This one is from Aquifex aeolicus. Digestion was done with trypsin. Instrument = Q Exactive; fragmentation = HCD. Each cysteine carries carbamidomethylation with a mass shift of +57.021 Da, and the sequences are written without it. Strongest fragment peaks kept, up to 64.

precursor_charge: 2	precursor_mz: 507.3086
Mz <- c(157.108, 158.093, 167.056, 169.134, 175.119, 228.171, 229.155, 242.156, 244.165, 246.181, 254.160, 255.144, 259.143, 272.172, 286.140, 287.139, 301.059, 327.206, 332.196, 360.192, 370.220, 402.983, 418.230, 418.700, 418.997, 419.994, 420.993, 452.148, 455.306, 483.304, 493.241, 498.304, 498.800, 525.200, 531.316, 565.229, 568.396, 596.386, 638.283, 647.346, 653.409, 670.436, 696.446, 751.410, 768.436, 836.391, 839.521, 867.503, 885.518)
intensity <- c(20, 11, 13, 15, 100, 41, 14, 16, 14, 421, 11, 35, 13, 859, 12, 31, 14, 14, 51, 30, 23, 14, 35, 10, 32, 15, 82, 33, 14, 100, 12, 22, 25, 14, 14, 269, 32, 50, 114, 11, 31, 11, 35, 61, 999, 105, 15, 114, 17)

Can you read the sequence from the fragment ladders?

The uncharged mass of the precursor at m/z 507.3086 (2+) is 1012.603 Da.

In the y series, reading runs from the C-terminus and begins at water plus a proton (19.018):
y2 246.181: +227.163 = a gap, perhaps K + V
y4 418.230: +172.049 = a gap, perhaps D + G
y5 531.316: +113.086 = L/I
Subtract the last y ion from the whole peptide (MH+): 482.29 = residues left unassigned

With a proton (1.007) as the starting point, the b ladder from the N-terminus reads:
b? 370.220: +369.213 = residues left unassigned
b? 483.304: +113.084 = L/I
b? 596.386: +113.082 = L/I
b? 653.409: +57.023 = G
b? 768.436: +115.027 = D
b? 867.503: +99.067 = V
Going from the last b ion to the whole peptide (MH+ minus water): 128.10 = K

That gives <gap 369.213>LLGDVK; these steps do not settle the rest. Any L could be I.

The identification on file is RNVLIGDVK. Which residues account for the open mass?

RNV weighs 369.212, for the gap of 369.213.
Its calculated mass is 1012.603 Da, and the precursor gives 1012.603.

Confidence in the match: 99%
Assigned peaks:
228.171	y2-H2O
229.155	y2-NH3
242.156	b4++
246.181	y2
286.140	int. IGD
327.206	b6++
370.220	b3
418.230	y4
455.306	a4
483.304	b4
498.304	precursor-H2O++
498.800	precursor-NH3++
531.316	y5
568.396	a5
596.386	b5
653.409	b6
751.410	b7-NH3
768.436	b7
867.503	b8